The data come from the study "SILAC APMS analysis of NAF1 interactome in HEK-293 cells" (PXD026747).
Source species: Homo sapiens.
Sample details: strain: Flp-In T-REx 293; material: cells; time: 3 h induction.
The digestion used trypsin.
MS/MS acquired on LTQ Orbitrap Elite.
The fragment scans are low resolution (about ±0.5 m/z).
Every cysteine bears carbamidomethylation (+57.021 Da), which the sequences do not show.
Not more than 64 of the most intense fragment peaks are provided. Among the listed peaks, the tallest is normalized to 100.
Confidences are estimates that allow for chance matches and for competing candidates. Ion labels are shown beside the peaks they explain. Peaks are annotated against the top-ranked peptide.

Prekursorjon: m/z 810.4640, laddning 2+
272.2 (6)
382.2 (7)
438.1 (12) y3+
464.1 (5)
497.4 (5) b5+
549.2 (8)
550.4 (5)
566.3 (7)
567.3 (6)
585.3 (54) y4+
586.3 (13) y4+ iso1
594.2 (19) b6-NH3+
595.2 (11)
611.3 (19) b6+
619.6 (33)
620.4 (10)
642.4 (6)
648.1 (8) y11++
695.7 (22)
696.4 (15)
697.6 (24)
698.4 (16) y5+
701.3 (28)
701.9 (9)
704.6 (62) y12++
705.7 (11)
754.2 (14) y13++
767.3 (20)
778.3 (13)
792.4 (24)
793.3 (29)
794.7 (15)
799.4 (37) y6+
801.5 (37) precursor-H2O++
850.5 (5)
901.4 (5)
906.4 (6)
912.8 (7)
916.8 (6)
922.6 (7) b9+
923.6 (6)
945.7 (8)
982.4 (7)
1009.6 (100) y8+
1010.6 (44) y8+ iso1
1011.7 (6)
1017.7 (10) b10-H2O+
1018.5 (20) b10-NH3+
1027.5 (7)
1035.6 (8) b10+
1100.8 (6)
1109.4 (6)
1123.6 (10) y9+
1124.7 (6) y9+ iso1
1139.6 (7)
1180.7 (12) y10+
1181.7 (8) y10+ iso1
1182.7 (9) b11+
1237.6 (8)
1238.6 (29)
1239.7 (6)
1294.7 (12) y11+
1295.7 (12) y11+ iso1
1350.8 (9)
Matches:
* LVINGNPITIFQER[Label:13C(6)] [very strong, 99%]
Mass error: -0.2 ppm | Cleavages seen: 10 of 13 | Protein: Glyceraldehyde-3-phosphate dehydrogenase (GAPDH, P04406) | Location: 67-80 | Species: Homo sapiens